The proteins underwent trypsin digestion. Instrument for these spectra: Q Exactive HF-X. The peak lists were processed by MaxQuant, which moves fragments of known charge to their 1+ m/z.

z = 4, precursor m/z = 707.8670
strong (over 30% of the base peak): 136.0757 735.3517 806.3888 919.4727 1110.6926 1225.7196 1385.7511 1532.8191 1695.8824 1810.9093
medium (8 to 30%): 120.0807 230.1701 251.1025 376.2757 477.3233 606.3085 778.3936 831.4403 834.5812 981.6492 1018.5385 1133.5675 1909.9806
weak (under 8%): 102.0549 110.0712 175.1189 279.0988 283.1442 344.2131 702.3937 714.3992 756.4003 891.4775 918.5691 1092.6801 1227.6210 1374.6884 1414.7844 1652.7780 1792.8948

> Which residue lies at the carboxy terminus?
K, that is, lysine.

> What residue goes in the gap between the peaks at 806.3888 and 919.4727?
The difference is 113.0839, which corresponds to leucine or isoleucine (L/I), residue mass 113.0841.

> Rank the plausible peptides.
[TMT6plex]-NFDEALVDYFC[Carbamidomethyl]DEFK[TMT6plex]TK[TMT6plex]
Assignment confidence: 0.99

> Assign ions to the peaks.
{"102.0549": "immonium E", "120.0807": "immonium F", "136.0757": "immonium Y", "230.1701": "whole tag", "251.1025": "internal-DY-CO", "279.0988": "internal-DY", "344.2131": "b1", "376.2757": "y1", "477.3233": "y2", "606.3085": "b3", "735.3517": "b4", "778.3936": "a5", "806.3888": "b5", "834.5812": "y3", "891.4775": "a6", "919.4727": "b6", "981.6492": "y4", "1018.5385": "b7", "1092.6801": "y5-H2O", "1110.6926": "y5", "1133.5675": "b8", "1225.7196": "y6", "1385.7511": "y7", "1532.8191": "y8", "1695.8824": "y9", "1792.8948": "y10-H2O", "1810.9093": "y10", "1909.9806": "y11"}

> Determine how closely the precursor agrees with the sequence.
Error in ppm: +1.5 (calculated m/z 707.8660).

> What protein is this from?
Heat shock 70 kDa protein 4L (HSPA4L, O95757), residues 235 to 251.